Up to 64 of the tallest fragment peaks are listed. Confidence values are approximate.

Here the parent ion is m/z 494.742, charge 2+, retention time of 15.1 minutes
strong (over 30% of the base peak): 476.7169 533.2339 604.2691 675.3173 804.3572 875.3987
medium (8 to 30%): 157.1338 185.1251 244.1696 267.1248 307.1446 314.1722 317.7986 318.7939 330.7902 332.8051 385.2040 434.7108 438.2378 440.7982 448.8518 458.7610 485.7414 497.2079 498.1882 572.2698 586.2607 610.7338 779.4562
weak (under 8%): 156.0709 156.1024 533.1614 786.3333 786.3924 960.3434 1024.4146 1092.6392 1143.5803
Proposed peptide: LAEAAPEC[Carbamidomethyl]K
Confidence in the match: 0.99
Mods: carbamidomethylation on C8
Chemical formula: C41H69N11O15S
Bonds covered: 6 of 8
Species: Actinidia chinensis
Order taken from the database: P6-E7, C8-K9
Annotation: 157.13 a(2), 185.13 b(2), 267.12 y(4)^2, 307.14 y(2), 314.17 b(3), 385.20 b(4), 438.24 b(5)-H2O, 485.74 prec-H2O^2, 533.23 y(4), 586.26 y(5)-H2O, 604.27 y(5), 675.32 y(6), 786.33 y(7)-H2O, 804.36 y(7), 875.40 y(8)

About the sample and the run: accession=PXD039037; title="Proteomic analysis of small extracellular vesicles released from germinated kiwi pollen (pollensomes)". Source organism: Actinidia chinensis. Recorded for this sample: material: extracellular vesicles from pollen; treatment: germinated pollen; medium: germination medium (10% sucrose, boric acid, calcium nitrate). Proteolysis was carried out with trypsin. Spectrometer: TripleTOF 6600.